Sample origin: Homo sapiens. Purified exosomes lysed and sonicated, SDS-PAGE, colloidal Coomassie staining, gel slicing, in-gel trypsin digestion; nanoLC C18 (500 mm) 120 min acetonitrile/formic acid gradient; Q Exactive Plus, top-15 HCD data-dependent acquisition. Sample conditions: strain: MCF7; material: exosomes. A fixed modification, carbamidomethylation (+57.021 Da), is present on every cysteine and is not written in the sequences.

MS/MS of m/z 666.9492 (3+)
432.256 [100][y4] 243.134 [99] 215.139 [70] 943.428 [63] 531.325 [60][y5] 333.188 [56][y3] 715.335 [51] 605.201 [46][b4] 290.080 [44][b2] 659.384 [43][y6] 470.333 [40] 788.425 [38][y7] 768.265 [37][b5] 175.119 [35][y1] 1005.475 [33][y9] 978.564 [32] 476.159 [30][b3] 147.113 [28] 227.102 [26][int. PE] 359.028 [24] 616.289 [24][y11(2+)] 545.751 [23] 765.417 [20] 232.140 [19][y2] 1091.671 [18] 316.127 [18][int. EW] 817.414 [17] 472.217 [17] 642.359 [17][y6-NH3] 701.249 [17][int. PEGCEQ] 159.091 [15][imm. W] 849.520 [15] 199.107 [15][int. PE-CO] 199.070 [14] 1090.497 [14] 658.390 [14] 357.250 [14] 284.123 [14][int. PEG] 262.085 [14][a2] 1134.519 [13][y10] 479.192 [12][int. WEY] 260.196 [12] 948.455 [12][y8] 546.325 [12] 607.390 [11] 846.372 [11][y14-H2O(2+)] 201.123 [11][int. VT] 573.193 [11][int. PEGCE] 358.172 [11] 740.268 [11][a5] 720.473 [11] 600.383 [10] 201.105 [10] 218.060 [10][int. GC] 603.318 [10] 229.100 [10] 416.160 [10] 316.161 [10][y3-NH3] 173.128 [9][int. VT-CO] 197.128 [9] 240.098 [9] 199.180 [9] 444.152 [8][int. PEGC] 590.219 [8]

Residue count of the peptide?
It has 16 residues.

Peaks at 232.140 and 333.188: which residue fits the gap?
gap=101.048; residue=threonine (T); residue mass=101.048

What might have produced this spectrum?
1) CEWEYPEGCEQVVTGR | secure